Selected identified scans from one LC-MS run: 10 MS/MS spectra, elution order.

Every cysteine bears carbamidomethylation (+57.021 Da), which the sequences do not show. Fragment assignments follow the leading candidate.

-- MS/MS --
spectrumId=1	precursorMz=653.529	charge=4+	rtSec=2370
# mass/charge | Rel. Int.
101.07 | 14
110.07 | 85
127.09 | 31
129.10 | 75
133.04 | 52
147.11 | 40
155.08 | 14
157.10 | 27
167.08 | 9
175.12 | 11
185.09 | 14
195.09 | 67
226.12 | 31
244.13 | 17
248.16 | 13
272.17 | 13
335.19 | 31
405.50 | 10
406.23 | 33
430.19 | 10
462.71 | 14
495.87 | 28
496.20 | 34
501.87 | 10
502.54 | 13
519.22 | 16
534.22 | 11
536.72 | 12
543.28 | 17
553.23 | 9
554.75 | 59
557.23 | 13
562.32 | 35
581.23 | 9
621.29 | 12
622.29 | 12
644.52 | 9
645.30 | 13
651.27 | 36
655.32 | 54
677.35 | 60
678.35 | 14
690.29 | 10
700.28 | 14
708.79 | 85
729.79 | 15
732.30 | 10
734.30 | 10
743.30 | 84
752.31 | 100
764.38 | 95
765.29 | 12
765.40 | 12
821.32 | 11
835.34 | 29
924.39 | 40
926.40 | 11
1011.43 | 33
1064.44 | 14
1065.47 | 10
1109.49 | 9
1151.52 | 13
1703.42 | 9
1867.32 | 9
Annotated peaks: 752.31 (b15++); 764.38 (y8); 708.79 (b14++); 110.07 (immonium H); 743.30 (b15-H2O++); 129.10 (y1-H2O); 195.09 (b2); 677.35 (y7); 554.75 (y11++); 133.04 (immonium C(cam)); 147.11 (y1); 651.27 (b13++); 562.32 (y6); 406.23 (y4); 1011.43 (y10); 335.19 (y3); 127.09 (internal GP-CO); 835.34 (b17-H2O++); 157.10 (internal GV); 1064.44 (y21-H2O++); 155.08 (internal GP); 700.28 (b14-NH3++); 185.09 (internal PS); 462.71 (y9++); 248.16 (y2); 536.72 (b10++); 534.22 (b16+++); 821.32 (b8); 501.87 (b15+++); 690.29 (b7); 167.08 (internal PS-H2O); 553.23 (b6)
Proposed peptide: HGPSSSHMHNTGADSPSCSN(+0.98)GVASTK, 99%
Modifications: deamidation on N20 | From protein: Ran-binding protein 10 (RANBP10, Q6VN20) | Position in protein: 372-397 | Protein's organism: Homo sapiens | Residues the ladder does not order: H1-G2, P3-S6, H9-N10, T11-A13, G21-V22

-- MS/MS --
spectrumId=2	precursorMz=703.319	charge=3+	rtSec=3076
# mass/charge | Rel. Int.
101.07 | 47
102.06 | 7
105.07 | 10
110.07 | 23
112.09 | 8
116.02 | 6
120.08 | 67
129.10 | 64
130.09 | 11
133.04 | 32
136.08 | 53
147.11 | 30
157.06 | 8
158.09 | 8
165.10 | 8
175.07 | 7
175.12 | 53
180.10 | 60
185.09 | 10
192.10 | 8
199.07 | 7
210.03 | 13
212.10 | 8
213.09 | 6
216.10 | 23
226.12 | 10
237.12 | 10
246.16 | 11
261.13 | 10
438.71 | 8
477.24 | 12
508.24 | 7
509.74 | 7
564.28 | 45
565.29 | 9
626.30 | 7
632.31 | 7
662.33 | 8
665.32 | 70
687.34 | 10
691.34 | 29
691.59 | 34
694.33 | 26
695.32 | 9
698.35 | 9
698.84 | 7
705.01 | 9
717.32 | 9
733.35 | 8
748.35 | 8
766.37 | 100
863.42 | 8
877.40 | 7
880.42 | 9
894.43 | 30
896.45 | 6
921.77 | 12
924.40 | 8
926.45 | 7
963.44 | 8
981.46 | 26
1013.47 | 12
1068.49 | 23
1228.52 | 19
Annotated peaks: 766.37 (y7); 665.32 (y6); 120.08 (immonium F); 175.12 (y1); 101.07 (immonium Q); 564.28 (y5); 133.04 (immonium C(cam)); 894.43 (y8); 981.46 (y9); 216.10 (internal SQ); 1068.49 (y10); 1228.52 (y11); 477.24 (y4); 261.13 (b2); 880.42 (b7); 924.40 (y16++); 438.71 (y8-H2O++); 733.35 (b6); 748.35 (y7-H2O); 112.09 (immonium R-NH3); 157.06 (internal SS-H2O); 963.44 (y9-H2O); 158.09 (y1-NH3); 877.40 (y8-NH3); 175.07 (internal SS); 632.31 (b5)
Proposed peptide: LM(+15.99)DKQTFCSSQTTSNTSR, 99%
Modifications: oxidation on M2 | From protein: DNA-directed RNA polymerase III subunit RPC5 (POLR3E, Q9NVU0) | Position in protein: 96-113 | Protein's organism: Homo sapiens | Residues the ladder does not order: L1-M2, D3-Q5, N15-S17

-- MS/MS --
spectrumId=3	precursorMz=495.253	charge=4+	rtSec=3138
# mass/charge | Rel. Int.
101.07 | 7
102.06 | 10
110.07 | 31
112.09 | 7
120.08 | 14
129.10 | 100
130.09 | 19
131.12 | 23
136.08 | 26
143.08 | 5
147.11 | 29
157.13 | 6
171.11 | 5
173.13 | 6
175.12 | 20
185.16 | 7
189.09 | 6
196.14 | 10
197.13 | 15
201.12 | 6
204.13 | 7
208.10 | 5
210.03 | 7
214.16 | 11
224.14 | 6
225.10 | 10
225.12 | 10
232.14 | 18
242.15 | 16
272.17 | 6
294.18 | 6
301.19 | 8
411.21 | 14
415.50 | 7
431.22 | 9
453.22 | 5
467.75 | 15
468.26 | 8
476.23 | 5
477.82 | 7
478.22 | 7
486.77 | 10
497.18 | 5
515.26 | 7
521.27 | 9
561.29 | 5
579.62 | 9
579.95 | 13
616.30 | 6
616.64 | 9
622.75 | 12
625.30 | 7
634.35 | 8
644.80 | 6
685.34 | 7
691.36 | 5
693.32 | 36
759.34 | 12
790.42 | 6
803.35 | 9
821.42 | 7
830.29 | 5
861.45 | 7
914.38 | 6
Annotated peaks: 129.10 (y1-H2O); 693.32 (y6); 147.11 (y1); 130.09 (y1-NH3); 242.15 (b2); 467.75 (y8++); 411.21 (y7++); 579.95 (y16+++ isotope); 214.16 (a2); 225.12 (b2-NH3); 102.06 (immonium E); 579.62 (y16+++); 301.19 (a3); 101.07 (immonium Q); 821.42 (y7); 625.30 (y11++); 616.30 (y11-H2O++); 224.14 (b2-H2O)
Proposed peptide: LQSTGNKAEDIKGTECVK, 90%
Modifications: only the fixed ones | From protein: Zinc finger RNA-binding protein (ZFR, Q96KR1) | Position in protein: 510-527 | Protein's organism: Homo sapiens | Residues the ladder does not order: L1-Q2, S3-K7, A8-D10, G13-V17

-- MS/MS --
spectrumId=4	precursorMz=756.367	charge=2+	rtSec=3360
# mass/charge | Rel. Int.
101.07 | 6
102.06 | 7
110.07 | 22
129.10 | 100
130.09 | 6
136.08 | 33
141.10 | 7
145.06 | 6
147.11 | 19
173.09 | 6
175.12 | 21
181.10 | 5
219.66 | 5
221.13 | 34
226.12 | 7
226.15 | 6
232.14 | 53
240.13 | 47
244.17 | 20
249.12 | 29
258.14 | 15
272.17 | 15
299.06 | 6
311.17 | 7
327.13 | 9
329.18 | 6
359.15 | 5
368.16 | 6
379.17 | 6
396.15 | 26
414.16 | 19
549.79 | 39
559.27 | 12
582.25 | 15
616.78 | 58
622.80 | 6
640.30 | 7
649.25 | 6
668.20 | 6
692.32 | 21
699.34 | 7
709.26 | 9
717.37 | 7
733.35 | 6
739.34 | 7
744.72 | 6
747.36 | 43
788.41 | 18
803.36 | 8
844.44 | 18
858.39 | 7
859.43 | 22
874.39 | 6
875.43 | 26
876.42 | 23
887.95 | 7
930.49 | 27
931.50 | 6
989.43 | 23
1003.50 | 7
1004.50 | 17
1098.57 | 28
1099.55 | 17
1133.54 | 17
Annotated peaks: 129.10 (y1-H2O); 240.13 (internal PAA); 747.36 (parent-H2O++); 549.79 (y11++); 1098.57 (y11); 930.49 (y9); 396.15 (b5-H2O); 244.17 (y2); 414.16 (b5); 147.11 (y1); 788.41 (y7); 582.25 (b7); 327.13 (b4); 311.17 (internal PAAA); 717.37 (y6); 102.06 (immonium E); 130.09 (y1-NH3); 226.15 (y2-H2O); 101.07 (immonium Q); 359.15 (internal AATD)
Proposed peptide: (-17.03)-QGTGSPAAAATDEKPK, 90%
Modifications: cyclisation to pyroglutamate on the N-terminus | From protein: Zinc finger protein ZFPM1 (ZFPM1, Q8IX07) | Position in protein: 268-283 | Protein's organism: Homo sapiens | Residues the ladder does not order: Q1-G4, P6-A7, T11-K14

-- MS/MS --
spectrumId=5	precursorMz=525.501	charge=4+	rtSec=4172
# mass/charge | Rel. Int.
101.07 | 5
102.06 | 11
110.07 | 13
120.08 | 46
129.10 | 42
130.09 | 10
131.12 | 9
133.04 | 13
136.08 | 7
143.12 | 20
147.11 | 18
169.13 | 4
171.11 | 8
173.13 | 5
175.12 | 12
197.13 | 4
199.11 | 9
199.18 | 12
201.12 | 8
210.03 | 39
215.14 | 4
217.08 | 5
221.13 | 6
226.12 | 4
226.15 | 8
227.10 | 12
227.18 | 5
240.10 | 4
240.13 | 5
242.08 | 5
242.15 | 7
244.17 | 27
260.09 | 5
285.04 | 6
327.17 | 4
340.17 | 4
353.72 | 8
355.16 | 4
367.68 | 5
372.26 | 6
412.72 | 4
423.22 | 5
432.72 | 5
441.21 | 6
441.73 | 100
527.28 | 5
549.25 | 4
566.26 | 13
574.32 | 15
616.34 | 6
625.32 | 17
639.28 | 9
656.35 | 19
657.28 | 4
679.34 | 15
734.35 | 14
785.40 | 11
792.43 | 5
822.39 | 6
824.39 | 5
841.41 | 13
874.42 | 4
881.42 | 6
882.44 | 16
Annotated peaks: 120.08 (immonium F); 129.10 (y1-H2O); 244.17 (y2); 147.11 (y1); 574.32 (y5); 734.35 (y6); 133.04 (immonium C(cam)); 102.06 (immonium E); 130.09 (y1-NH3); 226.15 (y2-H2O); 242.15 (b2); 881.42 (y7); 441.21 (y7++); 372.26 (y3); 101.07 (immonium Q); 367.68 (y6++); 549.25 (y9++)
Proposed peptide: LQKEM(+15.99)QDLSEFCSDKPK, 99%
Modifications: oxidation on M5 | From protein: PAT complex subunit CCDC47 (CCDC47, Q96A33) | Position in protein: 272-288 | Protein's organism: Homo sapiens | Residues the ladder does not order: L1-Q2, K3-L8, S9-E10, S13-D14

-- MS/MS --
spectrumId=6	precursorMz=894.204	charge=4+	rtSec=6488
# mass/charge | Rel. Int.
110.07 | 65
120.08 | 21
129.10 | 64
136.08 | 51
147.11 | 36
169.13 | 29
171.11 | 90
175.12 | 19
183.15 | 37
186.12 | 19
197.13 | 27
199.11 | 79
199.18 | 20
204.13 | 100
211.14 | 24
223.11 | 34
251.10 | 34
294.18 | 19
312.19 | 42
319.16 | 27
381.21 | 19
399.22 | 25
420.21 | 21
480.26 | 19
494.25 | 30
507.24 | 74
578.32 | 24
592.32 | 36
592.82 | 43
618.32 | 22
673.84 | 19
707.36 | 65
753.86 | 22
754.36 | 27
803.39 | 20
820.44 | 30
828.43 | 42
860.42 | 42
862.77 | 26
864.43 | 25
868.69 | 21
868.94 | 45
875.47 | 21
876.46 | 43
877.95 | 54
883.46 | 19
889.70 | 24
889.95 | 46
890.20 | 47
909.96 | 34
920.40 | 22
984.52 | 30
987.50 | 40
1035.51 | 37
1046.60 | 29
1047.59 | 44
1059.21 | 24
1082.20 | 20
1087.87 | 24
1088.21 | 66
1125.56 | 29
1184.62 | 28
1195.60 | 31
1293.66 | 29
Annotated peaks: 204.13 (y2); 171.11 (a2); 199.11 (b2); 507.24 (y5); 1088.21 (y31+++ isotope); 110.07 (immonium H); 707.36 (y7); 129.10 (y1-H2O); 877.95 (y17++); 136.08 (immonium Y); 890.20 (parent-NH3++++ 2nd isotope); 889.95 (parent-NH3++++ isotope); 868.94 (y17-H2O++); 592.82 (y11++); 312.19 (b3); 828.43 (y16++); 860.42 (b16++); 987.50 (b10); 183.15 (internal PL-CO); 147.11 (y1); 592.32 (b12++); 909.96 (b17++); 1195.60 (y22++); 820.44 (y8); 984.52 (y19++); 494.25 (b10++); 1125.56 (y32+++); 169.13 (internal PV-CO); 1293.66 (y24++); 1184.62 (y11); 197.13 (internal PV); 754.36 (b14++ isotope); 319.16 (y3); 862.77 (y24+++); 399.22 (b4); 211.14 (internal PL); 1087.87 (y31+++); 889.70 (parent-NH3++++); 753.86 (b14++); 420.21 (y4); 868.69 (y33++++); 803.39 (b15++); 294.18 (b3-H2O); 186.12 (y2-H2O); 381.21 (b4-H2O); 673.84 (b13++)
Proposed peptide: TPLSAAAHTHPVYCVNVVGTQNAHNLISISTDGK selected as M+1, 90%
Modifications: only the fixed ones | From protein: Cytoplasmic dynein 1 intermediate chain 2 (DYNC1I2, Q13409) | Position in protein: 373-406 | Protein's organism: Homo sapiens | Residues the ladder does not order: A5-H10, P11-V12, G19-A23, H24-L26, S28-I29

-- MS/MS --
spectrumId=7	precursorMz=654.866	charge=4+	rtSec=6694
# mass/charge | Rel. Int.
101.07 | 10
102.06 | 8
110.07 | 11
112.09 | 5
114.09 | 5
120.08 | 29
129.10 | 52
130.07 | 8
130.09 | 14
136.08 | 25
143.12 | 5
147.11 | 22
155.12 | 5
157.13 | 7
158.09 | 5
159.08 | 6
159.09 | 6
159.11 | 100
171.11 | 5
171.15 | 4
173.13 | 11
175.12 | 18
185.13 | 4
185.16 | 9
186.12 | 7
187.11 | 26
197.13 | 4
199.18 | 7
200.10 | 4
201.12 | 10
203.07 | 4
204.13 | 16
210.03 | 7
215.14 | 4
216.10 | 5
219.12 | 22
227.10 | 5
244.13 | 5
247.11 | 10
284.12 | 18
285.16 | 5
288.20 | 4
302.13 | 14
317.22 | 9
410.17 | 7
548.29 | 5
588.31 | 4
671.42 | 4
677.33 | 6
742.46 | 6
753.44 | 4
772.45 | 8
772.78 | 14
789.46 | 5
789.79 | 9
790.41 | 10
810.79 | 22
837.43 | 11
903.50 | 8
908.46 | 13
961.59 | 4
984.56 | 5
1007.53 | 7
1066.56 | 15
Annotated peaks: 159.11 (y3++); 129.10 (y1-H2O); 187.11 (b2); 136.08 (immonium Y); 147.11 (y1); 810.79 (y22+++); 284.12 (b3-H2O); 204.13 (y2); 130.09 (y1-NH3); 302.13 (b3); 772.78 (y21+++ isotope); 317.22 (y3); 772.45 (y21+++); 186.12 (y2-H2O); 112.09 (immonium R-NH3); 753.44 (y20+++)
Proposed peptide: SVDGPIRLPIVDKYKDM(+15.99)GTVVLGK, 90%
Modifications: oxidation on M17 | From protein: Eukaryotic peptide chain release factor GTP-binding subunit ERF3A (GSPT1, P15170) | Position in protein: 297-320 | Protein's organism: Homo sapiens | Residues the ladder does not order: S1-V2, P5-V21

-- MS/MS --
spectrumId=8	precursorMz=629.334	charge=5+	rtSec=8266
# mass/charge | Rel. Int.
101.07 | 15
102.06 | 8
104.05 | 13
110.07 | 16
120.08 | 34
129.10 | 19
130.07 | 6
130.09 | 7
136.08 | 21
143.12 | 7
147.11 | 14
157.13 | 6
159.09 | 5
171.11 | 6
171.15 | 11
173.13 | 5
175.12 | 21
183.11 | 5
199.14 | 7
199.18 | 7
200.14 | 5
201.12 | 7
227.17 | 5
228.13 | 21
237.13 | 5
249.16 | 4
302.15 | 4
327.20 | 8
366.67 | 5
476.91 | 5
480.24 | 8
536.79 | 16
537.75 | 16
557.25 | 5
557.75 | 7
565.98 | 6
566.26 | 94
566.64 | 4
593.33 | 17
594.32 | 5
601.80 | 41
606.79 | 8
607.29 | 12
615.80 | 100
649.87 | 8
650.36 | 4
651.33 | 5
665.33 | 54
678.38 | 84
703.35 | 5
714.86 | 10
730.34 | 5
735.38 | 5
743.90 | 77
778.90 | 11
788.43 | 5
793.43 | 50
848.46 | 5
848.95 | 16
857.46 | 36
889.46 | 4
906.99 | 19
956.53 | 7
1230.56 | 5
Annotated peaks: 615.80 (b12++); 566.26 (b11++); 678.38 (y12++); 743.90 (y13++); 665.33 (b13++); 793.43 (y14++); 857.46 (y15++); 175.12 (y1); 228.13 (internal LN); 906.99 (y16++); 593.33 (y10++); 536.79 (y9++); 537.75 (b10++); 848.95 (y15-NH3++); 110.07 (immonium H); 101.07 (immonium Q); 104.05 (immonium M); 607.29 (b12-NH3++); 778.90 (b15++); 171.15 (internal VV-CO); 714.86 (b14++); 327.20 (internal VVQ); 649.87 (y11++); 606.79 (b12-H2O++); 480.24 (b9++); 199.14 (internal VV); 557.75 (b11-NH3++); 143.12 (internal GL-CO); 201.12 (internal LS); 956.53 (y17++); 199.18 (internal LL-CO); 171.11 (internal GL); 183.11 (internal LS-H2O); 366.67 (b7++); 237.13 (b2); 476.91 (b14+++); 848.46 (y15-H2O++); 735.38 (y13-NH3++); 200.14 (internal LN-CO); 173.13 (internal LS-CO); 227.17 (internal LL); 302.15 (internal MGL)
Proposed peptide: HVDAHATLNDGVVVQVMGLLSNNNQALRR selected as M+1, 90%
Modifications: none | From protein: Ras GTPase-activating protein-binding protein 1 (G3BP1, Q13283) | Position in protein: 79-107 | Protein's organism: Homo sapiens | Residues the ladder does not order: H1-V2, D3-T7, L8-N9, S21-R28

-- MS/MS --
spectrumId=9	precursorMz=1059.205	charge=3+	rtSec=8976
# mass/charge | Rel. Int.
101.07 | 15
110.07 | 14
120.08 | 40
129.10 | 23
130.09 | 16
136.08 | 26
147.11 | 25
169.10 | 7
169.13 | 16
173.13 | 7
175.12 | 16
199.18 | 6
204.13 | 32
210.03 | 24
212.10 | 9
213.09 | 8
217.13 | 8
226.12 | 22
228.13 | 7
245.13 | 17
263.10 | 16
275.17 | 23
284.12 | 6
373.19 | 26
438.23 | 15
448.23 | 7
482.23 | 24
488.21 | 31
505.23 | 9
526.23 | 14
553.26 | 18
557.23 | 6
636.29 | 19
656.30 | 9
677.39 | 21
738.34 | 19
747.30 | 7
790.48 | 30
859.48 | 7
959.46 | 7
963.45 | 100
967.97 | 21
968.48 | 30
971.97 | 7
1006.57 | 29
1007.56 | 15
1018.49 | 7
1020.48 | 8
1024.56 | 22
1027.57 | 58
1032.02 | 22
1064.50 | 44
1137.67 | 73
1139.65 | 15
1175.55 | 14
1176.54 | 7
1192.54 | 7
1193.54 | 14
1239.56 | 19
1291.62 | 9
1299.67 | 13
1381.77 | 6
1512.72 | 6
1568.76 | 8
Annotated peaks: 963.45 (y9); 1137.67 (b10); 1064.50 (y10); 120.08 (immonium F); 204.13 (y2); 488.21 (internal PFQD); 790.48 (b7); 1006.57 (b9-H2O); 136.08 (immonium Y); 373.19 (internal PFQ); 147.11 (y1); 482.23 (y9++); 275.17 (y3); 129.10 (y1-H2O); 226.12 (internal PQ); 1024.56 (b9); 677.39 (b6); 738.34 (y7); 553.26 (y5); 245.13 (internal PF); 130.09 (y1-NH3); 101.07 (immonium Q); 438.23 (y4); 110.07 (immonium H); 1193.54 (y11 isotope); 1291.62 (y12); 217.13 (internal PF-CO); 228.13 (internal VQ); 1192.54 (y11); 1381.77 (b12); 199.18 (a2)
Proposed peptide: LLIEHALSFLPFQDCVVQTPQGQDYAGK selected as M+1, 90%
Modifications: only the fixed ones | From protein: Uridine-cytidine kinase-like 1 (UCKL1, Q9NWZ5) | Position in protein: 360-387 | Protein's organism: Homo sapiens | Residues the ladder does not order: L1-A6, S8-F9, P11-F12, Q13-V16, P20-Q21, G22-Q23

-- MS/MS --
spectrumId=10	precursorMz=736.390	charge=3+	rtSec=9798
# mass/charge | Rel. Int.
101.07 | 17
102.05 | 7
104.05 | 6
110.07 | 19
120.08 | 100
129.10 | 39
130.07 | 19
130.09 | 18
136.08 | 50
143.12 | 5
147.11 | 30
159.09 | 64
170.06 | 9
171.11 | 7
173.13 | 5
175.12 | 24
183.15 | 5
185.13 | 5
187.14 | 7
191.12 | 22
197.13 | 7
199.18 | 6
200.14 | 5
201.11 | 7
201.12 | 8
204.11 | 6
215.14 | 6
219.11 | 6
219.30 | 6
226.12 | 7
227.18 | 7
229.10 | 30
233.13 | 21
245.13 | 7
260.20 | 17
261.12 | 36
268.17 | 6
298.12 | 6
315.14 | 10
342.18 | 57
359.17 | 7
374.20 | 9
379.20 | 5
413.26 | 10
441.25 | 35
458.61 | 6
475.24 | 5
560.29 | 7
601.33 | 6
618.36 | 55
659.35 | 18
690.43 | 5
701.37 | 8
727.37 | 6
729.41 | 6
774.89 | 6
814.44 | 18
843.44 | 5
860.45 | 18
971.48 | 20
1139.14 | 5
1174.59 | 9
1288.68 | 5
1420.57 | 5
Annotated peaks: 120.08 (immonium F); 159.09 (immonium W); 342.18 (internal PML); 618.36 (y5); 136.08 (immonium Y); 129.10 (y1-H2O); 261.12 (internal PY); 441.25 (internal PMLV); 229.10 (internal PM); 147.11 (y1); 191.12 (a2); 233.13 (internal PY-CO); 659.35 (b6); 130.09 (y1-NH3); 101.07 (immonium Q); 260.20 (y2); 315.14 (internal WQ); 374.20 (internal PYI); 701.37 (internal PMLVPY); 359.17 (internal PFN); 197.13 (internal VP); 560.29 (b5); 245.13 (internal PF); 226.12 (internal QP); 201.11 (internal PM-CO); 601.33 (y5-NH3); 104.05 (immonium M); 219.11 (b2); 843.44 (y7-NH3)
Proposed peptide: FAPMLVPYIWQNQPFNLK selected as M+1, 85%
Modifications: none | From protein: Protein ecdysoneless homolog (ECD, O95905) | Position in protein: 46-63 | Protein's organism: Homo sapiens | Residues the ladder does not order: F1-A2, P3-L5, P7-Q13, P14-N16

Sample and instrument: Sample: Homo sapiens. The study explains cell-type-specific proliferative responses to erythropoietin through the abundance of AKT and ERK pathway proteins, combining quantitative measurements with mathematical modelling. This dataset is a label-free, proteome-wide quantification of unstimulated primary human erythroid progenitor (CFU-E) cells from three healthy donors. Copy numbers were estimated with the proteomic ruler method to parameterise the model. Recorded for this sample: strain: primary erythroid progenitor (CFU-E) cells; material: whole cell lysate; clinical group: healthy donor; treatment: unstimulated, growth factor deprived; method: label-free LC-MS/MS, Q Exactive. The protease here was trypsin. Fragmentation used: HCD.